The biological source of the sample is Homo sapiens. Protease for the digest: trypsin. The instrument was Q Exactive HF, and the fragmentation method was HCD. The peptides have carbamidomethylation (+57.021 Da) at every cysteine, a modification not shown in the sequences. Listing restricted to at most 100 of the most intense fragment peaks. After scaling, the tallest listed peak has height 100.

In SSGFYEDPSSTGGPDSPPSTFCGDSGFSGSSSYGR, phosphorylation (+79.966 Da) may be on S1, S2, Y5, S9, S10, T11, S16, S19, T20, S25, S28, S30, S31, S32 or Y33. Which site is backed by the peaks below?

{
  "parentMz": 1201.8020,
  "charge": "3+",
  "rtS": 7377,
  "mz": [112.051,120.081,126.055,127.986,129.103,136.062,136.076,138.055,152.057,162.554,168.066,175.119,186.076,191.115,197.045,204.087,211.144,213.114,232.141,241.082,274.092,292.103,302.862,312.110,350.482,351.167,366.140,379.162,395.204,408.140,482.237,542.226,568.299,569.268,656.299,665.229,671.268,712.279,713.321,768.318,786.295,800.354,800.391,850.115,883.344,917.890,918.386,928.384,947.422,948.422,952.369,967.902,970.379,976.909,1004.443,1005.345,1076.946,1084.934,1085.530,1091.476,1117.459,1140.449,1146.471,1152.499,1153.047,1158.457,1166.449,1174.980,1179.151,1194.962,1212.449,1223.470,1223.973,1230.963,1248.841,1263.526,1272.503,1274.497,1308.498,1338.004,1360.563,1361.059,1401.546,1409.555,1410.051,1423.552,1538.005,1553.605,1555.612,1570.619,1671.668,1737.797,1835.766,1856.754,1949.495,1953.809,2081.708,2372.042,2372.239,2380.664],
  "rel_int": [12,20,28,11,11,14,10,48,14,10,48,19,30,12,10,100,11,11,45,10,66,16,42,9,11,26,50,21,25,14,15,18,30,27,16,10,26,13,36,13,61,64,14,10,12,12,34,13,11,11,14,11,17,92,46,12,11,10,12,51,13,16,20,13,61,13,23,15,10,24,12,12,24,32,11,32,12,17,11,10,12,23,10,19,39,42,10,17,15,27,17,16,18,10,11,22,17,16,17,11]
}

Looking at y18^2 at 928.384 and y19^2 at 976.909, the match is with S16, not with S19. Judged by y18^2 at 928.384, y19^2 at 976.909 and y16 at 1671.668, the fit is to S16 and not to T20. S16 fits b11 at 1158.457, y22^2 at 1166.449 and y23^2 at 1194.962; the alternative, T11, fails to. Localized to S16: SSGFYEDPSSTGGPDS(ph)PPSTFCGDSGFSGSSSYGR.

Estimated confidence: very strong, 99%
Peak labels: 976.909 = y19^2 | 800.354 = y8 | 786.295 = b7 | 1091.476 = y11 | 1004.443 = y10 | 232.141 = y2 | 1423.552 = y14 | 1410.051 = y28^2 iso1 | 713.321 = y7 | 1263.526 = y13 | 1570.619 = y15 | 569.268 = y5 | 671.268 = b6 | 351.167 = a4 | 395.204 = y3 | 1194.962 = y23^2 | 1223.973 = y24^2 iso1 | 1361.059 = y28-H3PO4^2 iso1 | 1166.449 = y22^2 | 379.162 = b4 | 120.081 = imm(F) | 1409.555 = y28^2 | 175.119 = y1 | 542.226 = b5 | 1553.605 = b16-H3PO4 | 1671.668 = y16 | 970.379 = b9 | 656.299 = y6 | 1140.449 = b11-H2O | 482.237 = y4 | 952.369 = b9-H2O | 408.140 = internal YED | 712.279 = y14^2 | 1158.457 = b11 | 928.384 = y18^2 | 1117.459 = y22-H3PO4^2 | 1360.563 = y28-H3PO4^2 | 1223.470 = y24^2 | 1272.503 = b13 | 883.344 = b8 | 948.422 = y9 iso1 | 967.902 = y19-H2O^2 | 1308.498 = y26-H2O^2 | 947.422 = y9 | 136.076 = imm(Y)